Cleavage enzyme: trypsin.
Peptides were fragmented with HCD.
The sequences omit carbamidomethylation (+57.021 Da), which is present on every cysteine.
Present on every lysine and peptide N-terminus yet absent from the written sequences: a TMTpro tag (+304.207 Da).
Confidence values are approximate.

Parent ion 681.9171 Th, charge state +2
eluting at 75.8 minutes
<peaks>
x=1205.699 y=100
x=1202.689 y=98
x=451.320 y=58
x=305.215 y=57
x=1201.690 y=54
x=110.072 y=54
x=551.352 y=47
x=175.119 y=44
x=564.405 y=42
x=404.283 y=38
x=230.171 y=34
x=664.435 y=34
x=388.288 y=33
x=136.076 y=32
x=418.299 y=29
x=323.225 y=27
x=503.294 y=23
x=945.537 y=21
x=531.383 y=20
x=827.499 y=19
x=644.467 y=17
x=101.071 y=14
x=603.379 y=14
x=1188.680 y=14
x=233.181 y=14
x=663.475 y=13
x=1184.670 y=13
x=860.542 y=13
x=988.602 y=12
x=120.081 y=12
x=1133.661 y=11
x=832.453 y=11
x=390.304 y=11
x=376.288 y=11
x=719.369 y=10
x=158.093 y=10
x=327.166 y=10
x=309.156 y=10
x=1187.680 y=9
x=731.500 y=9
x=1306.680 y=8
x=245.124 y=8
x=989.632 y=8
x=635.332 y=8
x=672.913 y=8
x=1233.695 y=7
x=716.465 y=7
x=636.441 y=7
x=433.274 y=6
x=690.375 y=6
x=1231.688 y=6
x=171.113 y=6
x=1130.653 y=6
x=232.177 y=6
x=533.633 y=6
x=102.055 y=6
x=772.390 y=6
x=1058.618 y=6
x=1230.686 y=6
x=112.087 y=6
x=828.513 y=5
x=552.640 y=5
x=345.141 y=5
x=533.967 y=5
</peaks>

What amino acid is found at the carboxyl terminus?
The residue is arginine (R).

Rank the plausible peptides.
LLLSEQLSR
Confidence: 99%

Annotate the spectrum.
imm. Q = 101.071; imm. E = 102.055; imm. R-NH3 = 112.087; y1-NH3 = 158.093; y1 = 175.119; y2-NH3 = 245.124; whole tag = 305.215; a1 = 390.304; b1 = 418.299; y4 = 503.294; b2 = 531.383; b3 = 644.467; p-H2O++ = 672.913; y6 = 719.369; b4 = 731.500; y7 = 832.453; b5 = 860.542; y8 = 945.537; b6 = 988.602

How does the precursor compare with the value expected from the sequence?
The error is -0.5 ppm relative to the theoretical m/z of 681.9174.

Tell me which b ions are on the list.
b1, b2, b3, b4, b5 and b6.